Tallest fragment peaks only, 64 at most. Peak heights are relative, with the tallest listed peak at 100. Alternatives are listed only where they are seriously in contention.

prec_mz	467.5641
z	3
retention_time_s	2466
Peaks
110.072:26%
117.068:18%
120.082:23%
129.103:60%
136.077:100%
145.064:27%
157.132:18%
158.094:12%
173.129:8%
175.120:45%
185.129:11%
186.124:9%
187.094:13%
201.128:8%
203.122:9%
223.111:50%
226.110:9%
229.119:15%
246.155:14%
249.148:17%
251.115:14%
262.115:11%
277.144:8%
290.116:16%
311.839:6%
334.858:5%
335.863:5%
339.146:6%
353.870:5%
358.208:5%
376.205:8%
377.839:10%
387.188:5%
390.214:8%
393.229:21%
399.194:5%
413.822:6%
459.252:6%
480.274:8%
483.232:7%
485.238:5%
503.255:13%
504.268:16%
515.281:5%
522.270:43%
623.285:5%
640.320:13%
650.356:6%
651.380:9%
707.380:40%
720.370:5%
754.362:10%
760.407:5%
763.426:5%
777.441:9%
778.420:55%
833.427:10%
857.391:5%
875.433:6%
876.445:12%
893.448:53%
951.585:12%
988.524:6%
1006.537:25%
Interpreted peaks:
136.08 immonium Y
778.42 y7
893.45 y8
175.12 y1
522.27 y4
707.38 y6
1006.54 y9
120.08 immonium F
393.23 y3
229.12 LD internal
246.16 y2
158.09 y1-NH3
186.12 GK internal
376.21 y3-NH3
988.52 y9-H2O
650.36 y5
875.43 y8-H2O
760.41 y7-H2O
Top candidate: SGSYLDAGKEFAR
Confidence: confident, 99%
Mods: none; Elemental formula: C61H93N17O21; Mass error: -1.9 ppm; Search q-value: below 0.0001; Taxon: Corynebacterium glutamicum; Precursor neutral mass: 1399.670 Da; Stretches of unproven order: S1-Y4

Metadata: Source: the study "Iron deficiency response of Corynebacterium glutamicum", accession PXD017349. This one is from Corynebacterium glutamicum ATCC 13032. Experimental condition: strain: ATCC 13032; genotype: wild type; material: cells; medium: glucose minimal medium; time: late exponential phase; treatment: regular iron; dose: 36 µM iron. The proteins underwent trypsin digestion. The measurements were made on TripleTOF 6600.